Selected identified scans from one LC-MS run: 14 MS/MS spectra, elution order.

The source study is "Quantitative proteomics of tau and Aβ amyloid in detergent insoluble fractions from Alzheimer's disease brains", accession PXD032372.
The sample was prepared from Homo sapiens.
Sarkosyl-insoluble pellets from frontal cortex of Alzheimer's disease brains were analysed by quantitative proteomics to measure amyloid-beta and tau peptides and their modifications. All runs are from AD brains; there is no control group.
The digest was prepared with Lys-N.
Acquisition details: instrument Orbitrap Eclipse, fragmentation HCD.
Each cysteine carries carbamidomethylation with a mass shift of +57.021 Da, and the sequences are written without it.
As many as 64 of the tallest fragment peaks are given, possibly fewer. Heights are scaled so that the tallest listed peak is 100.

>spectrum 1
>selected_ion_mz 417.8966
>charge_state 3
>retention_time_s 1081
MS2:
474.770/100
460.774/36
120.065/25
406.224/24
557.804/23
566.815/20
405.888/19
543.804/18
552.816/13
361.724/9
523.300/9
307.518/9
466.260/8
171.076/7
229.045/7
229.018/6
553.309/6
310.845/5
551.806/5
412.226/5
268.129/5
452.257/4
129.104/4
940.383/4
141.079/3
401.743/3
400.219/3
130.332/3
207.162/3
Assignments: 120.065: y1 | 361.724: b6^2+ | 474.770: b8^2+ | 523.300: b9^2+ | 566.815: b10^2+ | 401.743: b7-NH3^2+ | 466.260: b8-NH3^2+ | 557.804: b10-H2O^2+ | 412.226: prec-NH3^3+
Matches:
#1 KRRPPSPEPST	0.90
Monoisotopic mass: 1250.6731 Da; Precursor error: -4.1 ppm; From protein: Spectrin beta chain, non-erythrocytic 1 (SPTBN1, Q01082); Position in protein: 2097-2107

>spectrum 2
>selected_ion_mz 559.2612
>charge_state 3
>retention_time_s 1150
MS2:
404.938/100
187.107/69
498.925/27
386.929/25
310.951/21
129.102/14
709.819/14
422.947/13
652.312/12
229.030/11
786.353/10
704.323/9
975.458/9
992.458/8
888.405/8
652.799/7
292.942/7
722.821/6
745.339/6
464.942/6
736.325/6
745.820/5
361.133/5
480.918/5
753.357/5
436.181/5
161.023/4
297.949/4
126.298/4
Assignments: 187.107: y2 | 704.323: b7 | 888.405: b9 | 652.312: b13^2+ | 709.819: b14^2+ | 745.339: b15^2+ | 736.325: b15-H2O^2+
Matches:
#1 KASTDNSPSSKAEDAPA	0.90
Monoisotopic mass: 1674.7697 Da; Precursor error: -4.7 ppm; From protein: Neuromodulin (GAP43, P17677); Position in protein: 145-161

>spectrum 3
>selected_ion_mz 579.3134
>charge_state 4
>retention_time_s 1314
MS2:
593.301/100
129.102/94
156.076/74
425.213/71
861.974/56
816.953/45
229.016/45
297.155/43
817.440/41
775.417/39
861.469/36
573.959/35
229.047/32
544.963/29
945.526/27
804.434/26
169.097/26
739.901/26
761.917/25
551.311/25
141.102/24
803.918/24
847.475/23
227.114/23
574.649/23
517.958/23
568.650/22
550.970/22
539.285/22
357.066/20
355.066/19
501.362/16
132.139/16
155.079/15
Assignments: 156.076: y1 | 227.114: y2 | 425.213: y4 | 593.301: y6 | 297.155: y6^2+ | 129.102: b2^2+ | 739.901: b15^2+ | 550.970: b17^3+ | 861.469: b18^2+ | 574.649: b18^3+ | 945.526: b20^2+ | 816.953: b17-H2O^2+ | 817.440: b17-NH3^2+ | 141.102: int. AP-CO | 169.097: int. AP | 861.974: b18^2+ M+1
Matches:
#1 KKLEGGGERRGAPAAATAPAPTAH	0.90
Monoisotopic mass: 2313.2302 Da; Precursor error: -2.5 ppm; From protein: Histone H1.10 (H1-10, Q92522); Position in protein: 119-142

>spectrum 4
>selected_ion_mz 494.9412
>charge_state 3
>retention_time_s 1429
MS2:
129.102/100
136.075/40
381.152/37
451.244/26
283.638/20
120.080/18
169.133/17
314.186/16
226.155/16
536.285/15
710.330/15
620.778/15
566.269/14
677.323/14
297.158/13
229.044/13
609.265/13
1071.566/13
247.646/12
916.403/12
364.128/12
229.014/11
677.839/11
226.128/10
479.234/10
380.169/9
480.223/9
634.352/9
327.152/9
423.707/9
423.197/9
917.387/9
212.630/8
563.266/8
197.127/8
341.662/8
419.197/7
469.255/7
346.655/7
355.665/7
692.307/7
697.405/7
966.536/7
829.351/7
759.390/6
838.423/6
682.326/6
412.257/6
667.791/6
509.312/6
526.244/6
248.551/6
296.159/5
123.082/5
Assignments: 563.266: y5 | 759.390: y7 | 423.707: y8^2+ | 1071.566: y10 | 536.285: y10^2+ | 634.352: y12^2+ | 412.257: b4 | 509.312: b5 | 296.159: b3-NH3
Matches:
#1 KSPVPKSPVEEAKS	0.90
Monoisotopic mass: 1481.8090 Da; Precursor error: -4.8 ppm; From protein: Neurofilament medium polypeptide (NEFM, P07197); Position in protein: 679-692

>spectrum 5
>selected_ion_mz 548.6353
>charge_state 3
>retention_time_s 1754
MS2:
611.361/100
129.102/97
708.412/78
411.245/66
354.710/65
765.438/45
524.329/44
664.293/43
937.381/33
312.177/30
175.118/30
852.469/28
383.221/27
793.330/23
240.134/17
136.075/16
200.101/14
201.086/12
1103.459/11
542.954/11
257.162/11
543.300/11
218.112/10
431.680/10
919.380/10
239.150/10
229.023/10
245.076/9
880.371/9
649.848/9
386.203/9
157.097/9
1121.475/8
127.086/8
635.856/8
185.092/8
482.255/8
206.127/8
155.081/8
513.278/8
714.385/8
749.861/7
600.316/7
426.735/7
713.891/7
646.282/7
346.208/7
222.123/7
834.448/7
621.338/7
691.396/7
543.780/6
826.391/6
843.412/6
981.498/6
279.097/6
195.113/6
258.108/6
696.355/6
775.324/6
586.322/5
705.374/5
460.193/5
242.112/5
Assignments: 218.112: y2 | 346.208: y3 | 257.162: b2 | 714.385: b6 | 843.412: b7 | 543.780: b9^2+ | 600.316: b10^2+ | 649.848: b11^2+ | 713.891: b12^2+ | 200.101: y2-H2O | 201.086: y2-NH3 | 239.150: b2-H2O | 240.134: b2-NH3 | 482.255: b4-NH3 | 696.355: b6-H2O | 826.391: b7-NH3 | 705.374: b12-NH3^2+ | 542.954: prec-NH3^3+
Matches:
#1 KQLEQSEKDLVKQA	0.90
Monoisotopic mass: 1642.8890 Da; Precursor error: -3.0 ppm; From protein: Protein RUFY3 (RUFY3, Q7L099); Position in protein: 441-454
Probable co-eluting peptide: KQEYDESGPSIVHR (3+, m/z 548.94): 175.118: y1 | 312.177: y2 | 386.203: b3 | 411.245: y3 | 524.329: y4 | 611.361: y5 | 664.293: b5 | 708.412: y6 | 765.438: y7 | 793.330: b6 | 852.469: y8 | 880.371: b7 | 1121.475: b10

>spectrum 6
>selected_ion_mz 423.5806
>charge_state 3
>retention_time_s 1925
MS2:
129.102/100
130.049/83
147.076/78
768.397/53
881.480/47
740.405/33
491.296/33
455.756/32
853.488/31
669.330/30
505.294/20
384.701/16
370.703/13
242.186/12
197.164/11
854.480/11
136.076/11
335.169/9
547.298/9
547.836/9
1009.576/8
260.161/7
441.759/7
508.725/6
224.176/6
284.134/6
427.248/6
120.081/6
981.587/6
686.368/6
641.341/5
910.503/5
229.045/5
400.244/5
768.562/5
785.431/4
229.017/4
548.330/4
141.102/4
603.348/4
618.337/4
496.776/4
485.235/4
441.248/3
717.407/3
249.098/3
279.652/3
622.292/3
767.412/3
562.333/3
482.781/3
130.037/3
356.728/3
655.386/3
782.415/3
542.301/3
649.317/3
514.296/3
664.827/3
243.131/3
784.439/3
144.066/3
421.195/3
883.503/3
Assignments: 147.076: y1 | 260.161: y2 | 242.186: b2 | 910.503: b8 | 455.756: b8^2+ | 1009.576: b9 | 505.294: b9^2+ | 130.049: y1-NH3 | 243.131: y2-NH3 | 784.439: y7-NH3 | 224.176: b2-H2O | 496.776: b9-NH3^2+ | 981.587: a9 | 669.330: int. PETRGQ
Matches:
#1 KLPETRGQVLQ	0.90
Monoisotopic mass: 1267.7248 Da; Precursor error: -3.8 ppm; From protein: Synaptic vesicle glycoprotein 2A (SV2A, Q7L0J3); Position in protein: 732-742

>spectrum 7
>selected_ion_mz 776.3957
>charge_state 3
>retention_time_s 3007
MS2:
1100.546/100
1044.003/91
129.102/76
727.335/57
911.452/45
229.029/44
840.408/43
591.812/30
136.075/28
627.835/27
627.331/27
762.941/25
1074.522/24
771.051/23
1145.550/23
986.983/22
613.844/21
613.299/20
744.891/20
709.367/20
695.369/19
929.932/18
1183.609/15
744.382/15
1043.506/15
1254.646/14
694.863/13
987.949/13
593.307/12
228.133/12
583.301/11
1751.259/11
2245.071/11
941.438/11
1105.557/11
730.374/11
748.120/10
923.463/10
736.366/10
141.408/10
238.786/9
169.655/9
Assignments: 613.299: y5 | 727.335: y6 | 840.408: y7 | 911.452: y8 | 1074.522: y9 | 1145.550: y10 | 929.932: y16^2+ | 1043.506: y18^2+ | 591.812: b10^2+ | 627.331: b11^2+ | 744.382: b13^2+ | 583.301: b10-NH3^2+ | 136.075: imm. Y | 627.835: b11^2+ M+1
Matches:
#1 KLNIARNEQDAYAINSYTRS	0.90
Monoisotopic mass: 2326.1666 Da; Precursor error: -0.6 ppm; From protein: Acetyl-CoA acetyltransferase, mitochondrial (ACAT1, P24752); Position in protein: 203-222

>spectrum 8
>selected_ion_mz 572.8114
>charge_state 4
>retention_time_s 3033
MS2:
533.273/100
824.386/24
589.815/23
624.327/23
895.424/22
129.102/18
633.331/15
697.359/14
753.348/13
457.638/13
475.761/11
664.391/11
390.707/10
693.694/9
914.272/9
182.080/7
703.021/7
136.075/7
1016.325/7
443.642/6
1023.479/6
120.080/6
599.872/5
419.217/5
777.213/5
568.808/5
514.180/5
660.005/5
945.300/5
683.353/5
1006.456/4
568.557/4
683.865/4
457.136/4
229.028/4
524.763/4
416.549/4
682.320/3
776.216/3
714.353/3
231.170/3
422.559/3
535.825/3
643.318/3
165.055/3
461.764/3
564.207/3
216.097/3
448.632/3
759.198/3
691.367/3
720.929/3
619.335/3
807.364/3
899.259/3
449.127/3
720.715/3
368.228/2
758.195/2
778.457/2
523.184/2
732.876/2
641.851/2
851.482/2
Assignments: 535.825: y9^2+ | 599.872: y10^2+ | 664.391: y11^2+ | 720.929: y12^2+ | 851.482: y14^2+ | 720.715: y18^3+ | 568.557: prec-NH3^4+ | 120.080: imm. F | 568.808: prec-NH3^4+ M+1
Matches:
#1 KAEEEFNIEKGRLVQTQRL	0.90
Monoisotopic mass: 2287.2284 Da; Precursor error: -5.2 ppm

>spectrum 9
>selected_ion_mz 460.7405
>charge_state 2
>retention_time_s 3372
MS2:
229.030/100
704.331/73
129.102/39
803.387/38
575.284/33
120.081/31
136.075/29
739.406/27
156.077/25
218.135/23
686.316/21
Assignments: 575.284: b5 | 704.331: b6 | 803.387: b7 | 686.316: b6-H2O
Matches:
#1 KALM(ox)DEVV	0.90
Monoisotopic mass: 919.4685 Da; Precursor error: -2.2 ppm; From protein: Phosphoglycerate kinase 1 (PGK1, P00558); Position in protein: 353-360

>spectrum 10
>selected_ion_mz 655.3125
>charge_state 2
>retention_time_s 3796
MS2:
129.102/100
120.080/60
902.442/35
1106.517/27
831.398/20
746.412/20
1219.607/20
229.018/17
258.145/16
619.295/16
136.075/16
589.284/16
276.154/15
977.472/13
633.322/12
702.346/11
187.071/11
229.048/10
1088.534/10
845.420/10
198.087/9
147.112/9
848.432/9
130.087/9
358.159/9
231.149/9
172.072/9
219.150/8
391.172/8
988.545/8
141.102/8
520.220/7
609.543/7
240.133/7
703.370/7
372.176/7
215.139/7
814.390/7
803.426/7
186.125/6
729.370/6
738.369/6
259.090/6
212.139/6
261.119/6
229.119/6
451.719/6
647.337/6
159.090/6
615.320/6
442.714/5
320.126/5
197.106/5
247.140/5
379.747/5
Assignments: 261.119: y3 | 589.284: b5 | 831.398: b7 | 902.442: b8 | 451.719: b8^2+ | 1106.517: b10 | 187.071: y2-NH3 | 814.390: b7-NH3 | 442.714: b8-H2O^2+ | 1088.534: b10-H2O | 120.080: imm. F
Matches:
#1 KSNCVLEAFGNA	0.90
Monoisotopic mass: 1308.6132 Da; Precursor error: -2.1 ppm; From protein: Unconventional myosin-Id (MYO1D, O94832); Position in protein: 140-151

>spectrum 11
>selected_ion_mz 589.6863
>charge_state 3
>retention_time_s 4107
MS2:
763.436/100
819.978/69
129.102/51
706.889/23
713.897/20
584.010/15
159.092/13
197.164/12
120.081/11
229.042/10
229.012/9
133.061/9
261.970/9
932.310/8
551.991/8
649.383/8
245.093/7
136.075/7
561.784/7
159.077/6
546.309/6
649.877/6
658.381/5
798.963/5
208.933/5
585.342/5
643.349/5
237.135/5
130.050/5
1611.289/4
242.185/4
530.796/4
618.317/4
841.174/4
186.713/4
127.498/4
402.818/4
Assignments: 658.381: y6 | 649.383: y11^2+ | 713.897: y12^2+ | 763.436: y13^2+ | 819.978: y14^2+ | 242.185: b2 | 584.010: prec-NH3^3+
Matches:
#1 KLVEQLRIEAGIERI	0.90
Monoisotopic mass: 1766.0414 Da; Precursor error: -2.5 ppm; From protein: Guanine nucleotide-binding protein G(I)/G(S)/G(O) subunit gamma-7 (GNG7, O60262); Position in protein: 12-26

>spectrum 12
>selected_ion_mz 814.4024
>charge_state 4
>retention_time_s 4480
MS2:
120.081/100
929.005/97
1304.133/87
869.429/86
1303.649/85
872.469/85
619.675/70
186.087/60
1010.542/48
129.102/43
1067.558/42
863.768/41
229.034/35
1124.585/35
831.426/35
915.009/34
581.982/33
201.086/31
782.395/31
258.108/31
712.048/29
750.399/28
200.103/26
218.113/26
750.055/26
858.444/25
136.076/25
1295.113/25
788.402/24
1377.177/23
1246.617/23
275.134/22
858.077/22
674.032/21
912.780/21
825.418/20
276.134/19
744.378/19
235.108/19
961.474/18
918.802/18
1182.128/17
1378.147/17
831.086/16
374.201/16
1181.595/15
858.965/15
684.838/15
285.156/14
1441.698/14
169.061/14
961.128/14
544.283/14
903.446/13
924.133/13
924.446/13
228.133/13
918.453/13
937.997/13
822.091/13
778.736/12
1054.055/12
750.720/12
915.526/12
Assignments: 218.113: y2 | 275.134: y3 | 374.201: y4 | 544.283: b14^3+ | 872.469: b15^2+ | 581.982: b15^3+ | 929.005: b16^2+ | 619.675: b16^3+ | 1010.542: b17^2+ | 674.032: b17^3+ | 1067.558: b18^2+ | 712.048: b18^3+ | 1124.585: b19^2+ | 750.055: b19^3+ | 1181.595: b20^2+ | 831.086: b21^3+ | 1303.649: b22^2+ | 869.429: b22^3+ | 1377.177: b23^2+ | 918.453: b23^3+ | 961.128: b24^3+ | 200.103: y2-H2O | 201.086: y2-NH3 | 258.108: y3-NH3 | 1295.113: b22-NH3^2+ | 186.087: int. NA | 228.133: int. QV | 276.134: int. FQ | 285.156: int. QVG | 120.081: imm. F | 136.076: imm. Y | 831.426: b21^3+ M+1
Matches:
#1 KGICFIRTSRPENAIIYNNNEDFQVGQA	0.90
Monoisotopic mass: 3253.5938 Da; Precursor error: -4.1 ppm; From protein: Transketolase (TKT, P29401); Position in protein: 465-492

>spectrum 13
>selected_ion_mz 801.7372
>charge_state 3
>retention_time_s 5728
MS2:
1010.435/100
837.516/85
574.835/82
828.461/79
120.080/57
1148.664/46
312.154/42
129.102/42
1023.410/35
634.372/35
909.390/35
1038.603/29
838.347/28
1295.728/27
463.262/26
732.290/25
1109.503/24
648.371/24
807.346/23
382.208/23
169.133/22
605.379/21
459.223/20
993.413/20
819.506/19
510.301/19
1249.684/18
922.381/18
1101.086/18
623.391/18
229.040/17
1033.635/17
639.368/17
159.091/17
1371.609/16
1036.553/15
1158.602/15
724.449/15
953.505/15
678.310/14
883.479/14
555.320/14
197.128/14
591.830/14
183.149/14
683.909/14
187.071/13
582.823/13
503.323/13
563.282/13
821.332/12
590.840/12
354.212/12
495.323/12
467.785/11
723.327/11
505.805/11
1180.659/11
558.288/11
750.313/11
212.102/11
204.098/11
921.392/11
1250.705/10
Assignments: 750.313: y6 | 1023.410: y9 | 495.323: b5 | 828.461: b8 | 463.262: b9^2+ | 1038.603: b10 | 555.320: b11^2+ | 1180.659: b12 | 590.840: b12^2+ | 1249.684: b13-H2O | 120.080: imm. F | 159.091: imm. W
Matches:
#1 KGPLVFGEPIAASLGTDGTHYWS	0.90
Monoisotopic mass: 2402.1907 Da; Precursor error: -0.4 ppm; From protein: Dihydropyrimidinase-related protein 1 (CRMP1, Q14194); Position in protein: 270-292

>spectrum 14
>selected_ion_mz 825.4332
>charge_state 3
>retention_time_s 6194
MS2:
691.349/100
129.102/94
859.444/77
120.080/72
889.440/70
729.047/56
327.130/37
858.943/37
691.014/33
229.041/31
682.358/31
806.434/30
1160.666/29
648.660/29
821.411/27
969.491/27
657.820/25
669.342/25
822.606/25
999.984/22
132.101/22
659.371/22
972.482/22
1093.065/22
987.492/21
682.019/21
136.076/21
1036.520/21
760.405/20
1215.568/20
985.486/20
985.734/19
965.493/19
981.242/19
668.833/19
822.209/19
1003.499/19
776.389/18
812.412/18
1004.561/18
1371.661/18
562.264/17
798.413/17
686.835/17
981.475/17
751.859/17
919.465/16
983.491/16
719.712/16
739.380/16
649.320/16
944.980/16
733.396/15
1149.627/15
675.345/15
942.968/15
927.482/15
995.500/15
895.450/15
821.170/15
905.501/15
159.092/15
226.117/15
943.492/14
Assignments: 132.101: y1 | 659.371: y6 | 806.434: y7 | 905.501: y8 | 1004.561: y9 | 1160.666: y11 | 760.405: b7 | 889.440: b8 | 1215.568: b11 | 657.820: b12^2+ | 1371.661: b13 | 649.320: b12-NH3^2+ | 776.389: b15-H2O^2+ | 985.486: b19-NH3^2+ | 327.130: int. PDN | 120.080: imm. F
Matches:
#1 KGM(ox)SLNLEPDNVGVVVFGNDKLI	0.90
Monoisotopic mass: 2473.2887 Da; Precursor error: -4.4 ppm; From protein: ATP synthase F(1) complex subunit alpha, mitochondrial (ATP5F1A, P25705); Position in protein: 103-125